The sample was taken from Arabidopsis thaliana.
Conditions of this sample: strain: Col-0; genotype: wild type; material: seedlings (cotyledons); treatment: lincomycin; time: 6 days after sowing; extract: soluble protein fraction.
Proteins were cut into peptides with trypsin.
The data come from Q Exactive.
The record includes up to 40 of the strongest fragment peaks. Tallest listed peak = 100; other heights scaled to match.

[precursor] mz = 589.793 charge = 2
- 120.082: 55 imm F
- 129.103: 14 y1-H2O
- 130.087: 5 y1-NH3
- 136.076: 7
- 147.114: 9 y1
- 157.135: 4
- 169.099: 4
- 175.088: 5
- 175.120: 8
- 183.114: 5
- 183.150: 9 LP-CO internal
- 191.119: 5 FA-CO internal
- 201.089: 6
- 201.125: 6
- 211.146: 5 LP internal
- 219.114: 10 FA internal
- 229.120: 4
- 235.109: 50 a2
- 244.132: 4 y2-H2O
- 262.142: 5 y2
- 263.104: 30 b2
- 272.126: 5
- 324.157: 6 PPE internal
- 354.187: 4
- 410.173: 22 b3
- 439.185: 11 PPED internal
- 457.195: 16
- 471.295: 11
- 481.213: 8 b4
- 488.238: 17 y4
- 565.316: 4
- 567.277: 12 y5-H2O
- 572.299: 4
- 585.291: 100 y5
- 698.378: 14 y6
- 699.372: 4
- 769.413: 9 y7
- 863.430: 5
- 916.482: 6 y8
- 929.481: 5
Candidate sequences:
- DFFALPPEDK | 99%
Modifications: none
Formula: C56H79N11O17
Calculated mass: 1177.5655 Da
Matched intensity: 79%
Bonds covered: 7 of 9
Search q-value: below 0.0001
Observed mass: 1177.571 Da
Residues whose order the peaks leave open: D1-F2, P7-E8